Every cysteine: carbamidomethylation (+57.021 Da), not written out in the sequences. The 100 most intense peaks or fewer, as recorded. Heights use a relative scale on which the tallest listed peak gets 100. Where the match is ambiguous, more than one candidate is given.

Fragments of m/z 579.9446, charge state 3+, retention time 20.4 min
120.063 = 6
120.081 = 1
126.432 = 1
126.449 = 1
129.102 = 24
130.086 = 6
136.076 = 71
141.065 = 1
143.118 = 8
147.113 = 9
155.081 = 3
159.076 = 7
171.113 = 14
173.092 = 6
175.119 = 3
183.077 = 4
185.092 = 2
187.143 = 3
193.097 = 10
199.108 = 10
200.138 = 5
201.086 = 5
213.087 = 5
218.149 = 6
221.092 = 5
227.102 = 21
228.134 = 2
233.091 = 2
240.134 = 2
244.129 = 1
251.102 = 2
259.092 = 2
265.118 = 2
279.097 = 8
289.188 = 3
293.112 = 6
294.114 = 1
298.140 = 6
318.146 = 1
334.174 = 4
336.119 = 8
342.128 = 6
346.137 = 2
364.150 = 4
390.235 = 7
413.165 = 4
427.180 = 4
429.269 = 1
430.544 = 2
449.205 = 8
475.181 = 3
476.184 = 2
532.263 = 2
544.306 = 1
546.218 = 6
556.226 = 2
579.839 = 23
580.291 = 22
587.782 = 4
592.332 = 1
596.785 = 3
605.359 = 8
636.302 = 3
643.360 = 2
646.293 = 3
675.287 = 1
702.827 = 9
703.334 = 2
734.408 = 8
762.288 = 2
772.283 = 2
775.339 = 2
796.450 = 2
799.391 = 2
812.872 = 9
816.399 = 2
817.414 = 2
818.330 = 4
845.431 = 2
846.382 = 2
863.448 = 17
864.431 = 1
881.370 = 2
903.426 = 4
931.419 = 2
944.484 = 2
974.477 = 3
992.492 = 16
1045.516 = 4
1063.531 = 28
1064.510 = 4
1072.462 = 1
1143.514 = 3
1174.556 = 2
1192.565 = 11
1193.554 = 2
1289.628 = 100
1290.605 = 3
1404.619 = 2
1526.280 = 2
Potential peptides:
1. LGYDPEAEEESKTAAK (secure)
Mods: none
Formula: C74H116N18O30
Calculated mass: 1736.8105 Da
Bonds covered: 14 of 15
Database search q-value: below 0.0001
Protein match: Arf-GAP domain-containing protein (SMACR_09463, A0A8S8ZI51)
Location: 286-301
Species: Sordaria macrospora
Observed mass: 1736.812 Da
Order not fixed by the main ion series: S11-K12
Fragment annotation: 1289.628 is y(12); 136.076 is imm Y; 1063.531 is y(10); 129.102 is y(1)-18; 227.102 is internal-PE; 863.448 is y(8); 992.492 is y(9); 171.113 is b(2); 1192.565 is y(11); 199.108 is internal-PE-28; 193.097 is internal-GY-28; 702.827 is y(13)^2+; 812.872 is y(15)^2+; 147.113 is y(1); 734.408 is y(7); 605.359 is y(6); 336.119 is internal-GYD; 143.118 is a(2); 279.097 is internal-YD; 449.205 is b(4); 390.235 is y(4); 130.086 is y(1)-17; 298.140 is internal-PEA; 173.092 is internal-TA; 218.149 is y(2); 342.128 is internal-DPE; 221.092 is internal-GY; 201.086 is internal-EA; 213.087 is internal-DP; 200.138 is y(2)-18; 413.165 is internal-DPEA; 1045.516 is y(10)-18; 183.077 is internal-EA-18; 587.782 is y(11)-18^2+; 334.174 is b(3); 427.180 is internal-PEAE; 289.188 is y(3); 596.785 is y(11)^2+; 155.081 is internal-TA-18; 636.302 is y(12)-18^2+; 974.477 is y(9)-18; 251.102 is internal-YD-28; 185.092 is internal-DP-28; 532.263 is y(10)^2+; 775.339 is y(14)-18^2+; 845.431 is y(8)-18; 1174.556 is y(11)-18; 259.092 is internal-EE; 703.334 is y(13)^2+ isotope; 556.226 is internal-PEAEE; 675.287 is b(6); 244.129 is internal-TAA

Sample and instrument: Sample species: Sordaria macrospora. Experimental condition: strain: R19027 (wild type); genotype: wild type; genome: PRJNA391581; material: mycelium; time: 7 days; medium: BMM liquid medium; method: trypsin digestion, pH 8. The digest was prepared with trypsin.